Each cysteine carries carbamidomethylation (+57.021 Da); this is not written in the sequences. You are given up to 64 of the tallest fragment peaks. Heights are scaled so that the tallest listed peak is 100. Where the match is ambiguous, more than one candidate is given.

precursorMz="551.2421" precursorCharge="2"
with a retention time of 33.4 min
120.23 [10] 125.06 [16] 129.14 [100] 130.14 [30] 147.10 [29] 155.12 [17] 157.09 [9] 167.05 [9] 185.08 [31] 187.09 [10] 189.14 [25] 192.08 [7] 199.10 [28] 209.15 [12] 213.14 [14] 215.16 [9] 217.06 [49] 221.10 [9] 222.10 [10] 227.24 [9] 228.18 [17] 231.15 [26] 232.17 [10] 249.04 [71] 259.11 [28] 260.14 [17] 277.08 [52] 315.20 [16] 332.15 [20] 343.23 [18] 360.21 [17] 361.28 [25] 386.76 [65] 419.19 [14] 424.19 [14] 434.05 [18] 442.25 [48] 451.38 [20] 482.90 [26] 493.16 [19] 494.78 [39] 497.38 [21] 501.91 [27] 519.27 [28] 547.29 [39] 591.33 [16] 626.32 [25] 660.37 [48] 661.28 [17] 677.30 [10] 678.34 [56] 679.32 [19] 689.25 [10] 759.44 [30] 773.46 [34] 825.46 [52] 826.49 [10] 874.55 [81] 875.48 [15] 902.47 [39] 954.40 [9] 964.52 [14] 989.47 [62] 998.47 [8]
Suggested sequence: M(ox)EFSDDTLK (prob. 0.99)
Modifications: oxidation on M1
Formula: C46H72N10O19S
Theoretical neutral mass: 1100.4696 Da
Matched intensity: 32%
Bonds covered: 7 of 8
Taxon: Mycolicibacterium smegmatis
Neutral mass: 1100.470 Da
Order taken from the database: T7-L8
Marked peaks:
  129.14 y1-H2O
  147.10 y1
  249.04 a2
  259.11 b2-H2O
  277.08 b2
  343.23 y3-H2O
  361.28 y3
  424.19 b3
  493.16 b4-H2O
  591.33 y5
  626.32 b5
  678.34 y6
  679.32 y6 iso1
  825.46 y7
  826.49 y7 iso1
  954.40 y8

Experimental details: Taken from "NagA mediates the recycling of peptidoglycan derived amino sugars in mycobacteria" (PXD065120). The sample material stems from Mycolicibacterium smegmatis. Sample conditions: material: whole cells; medium: Middlebrook 7H9; time: mid-exponential phase (OD600 0.8); genotype: nagA deletion mutant. The enzyme used for digestion was trypsin. Instrument | Orbitrap Fusion. Fragment m/z values are accurate only to about 0.5.